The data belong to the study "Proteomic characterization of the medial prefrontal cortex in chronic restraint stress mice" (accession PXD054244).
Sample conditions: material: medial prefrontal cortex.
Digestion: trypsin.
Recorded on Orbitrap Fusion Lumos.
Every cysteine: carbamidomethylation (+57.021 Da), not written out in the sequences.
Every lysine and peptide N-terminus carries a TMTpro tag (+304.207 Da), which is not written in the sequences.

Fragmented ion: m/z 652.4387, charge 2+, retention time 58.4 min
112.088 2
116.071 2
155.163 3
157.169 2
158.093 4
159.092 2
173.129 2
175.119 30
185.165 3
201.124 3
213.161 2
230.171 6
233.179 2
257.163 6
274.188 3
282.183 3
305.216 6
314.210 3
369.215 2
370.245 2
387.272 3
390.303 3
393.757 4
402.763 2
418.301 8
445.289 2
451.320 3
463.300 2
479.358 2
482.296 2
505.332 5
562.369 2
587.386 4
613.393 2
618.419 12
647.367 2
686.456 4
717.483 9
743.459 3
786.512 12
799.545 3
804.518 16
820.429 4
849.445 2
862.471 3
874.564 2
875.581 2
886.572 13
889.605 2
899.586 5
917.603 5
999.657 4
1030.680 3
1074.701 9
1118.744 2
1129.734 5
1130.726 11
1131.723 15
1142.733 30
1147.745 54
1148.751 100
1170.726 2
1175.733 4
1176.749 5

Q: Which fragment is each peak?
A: 175.119 y1 +R | 274.188 y2 +V | 387.272 y3 +L | 587.386 y5 +SL | 686.456 y6 +V | 799.545 y7 +L | 886.572 y8 +S | 418.301 b1 +L | 505.332 b2 +S | 618.419 b3 +L | 717.483 b4 +V | 804.518 b5 +S | 917.603 b6 +L | 1030.680 b7 +L | 158.093 y1-NH3 | 257.163 y2-NH3 | 370.245 y3-NH3 | 786.512 b5-H2O | 899.586 b6-H2O | 390.303 a1 | 889.605 a6 | 314.210 int(SLL) | 112.088 imm(R-NH3) | 305.216 tag ion

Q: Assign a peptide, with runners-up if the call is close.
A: LSLVSLLVR
How sure: very high